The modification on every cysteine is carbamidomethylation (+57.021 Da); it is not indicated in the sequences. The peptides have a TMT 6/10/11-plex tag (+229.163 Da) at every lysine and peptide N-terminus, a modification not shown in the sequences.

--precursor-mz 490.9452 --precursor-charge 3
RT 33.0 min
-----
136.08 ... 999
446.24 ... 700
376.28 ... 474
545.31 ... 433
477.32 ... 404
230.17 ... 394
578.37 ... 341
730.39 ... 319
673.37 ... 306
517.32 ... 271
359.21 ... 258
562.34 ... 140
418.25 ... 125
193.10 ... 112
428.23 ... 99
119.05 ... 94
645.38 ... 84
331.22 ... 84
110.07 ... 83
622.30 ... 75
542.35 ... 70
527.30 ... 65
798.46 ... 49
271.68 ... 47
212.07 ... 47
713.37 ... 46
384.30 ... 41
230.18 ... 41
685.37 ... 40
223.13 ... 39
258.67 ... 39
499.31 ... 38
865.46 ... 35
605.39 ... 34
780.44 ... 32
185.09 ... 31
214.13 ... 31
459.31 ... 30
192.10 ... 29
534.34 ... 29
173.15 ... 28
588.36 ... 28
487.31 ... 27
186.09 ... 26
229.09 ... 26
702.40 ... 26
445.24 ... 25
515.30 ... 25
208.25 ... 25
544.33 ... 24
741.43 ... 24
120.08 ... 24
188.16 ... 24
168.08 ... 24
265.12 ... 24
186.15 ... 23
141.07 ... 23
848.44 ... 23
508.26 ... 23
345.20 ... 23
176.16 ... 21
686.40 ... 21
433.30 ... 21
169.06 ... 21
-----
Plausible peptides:
  ESVQGYTTK [99%]
Elemental formula: C59[13C]8H109N13[15N]2O21; Theoretical neutral mass: 1469.8132 Da; Intensity explained: 78%; Bonds covered: 8 of 8; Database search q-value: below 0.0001; Species: Homo sapiens; Precursor neutral mass: 1469.814 Da
Annotation:
* 136.08 = immonium Y
* 186.09 = internal-QG
* 230.17 = whole tag
* 265.12 = internal-YT
* 331.22 = a1
* 359.21 = b1
* 376.28 = y1
* 418.25 = a2
* 428.23 = b2-H2O
* 446.24 = b2
* 459.31 = y2-H2O
* 477.32 = y2
* 517.32 = a3
* 527.30 = b3-H2O
* 545.31 = b3
* 578.37 = y3
* 645.38 = a4
* 673.37 = b4
* 702.40 = a5
* 713.37 = b5-NH3
* 730.39 = b5
* 741.43 = y4
* 780.44 = y5-H2O
* 798.46 = y5

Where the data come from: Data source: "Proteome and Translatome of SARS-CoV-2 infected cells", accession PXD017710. The sample originates from Homo sapiens. Conditions of this sample: run type: fraction series; material: cells; fraction: 3. Cleavage enzyme: trypsin. Instrument: Q Exactive HF; fragmentation: HCD.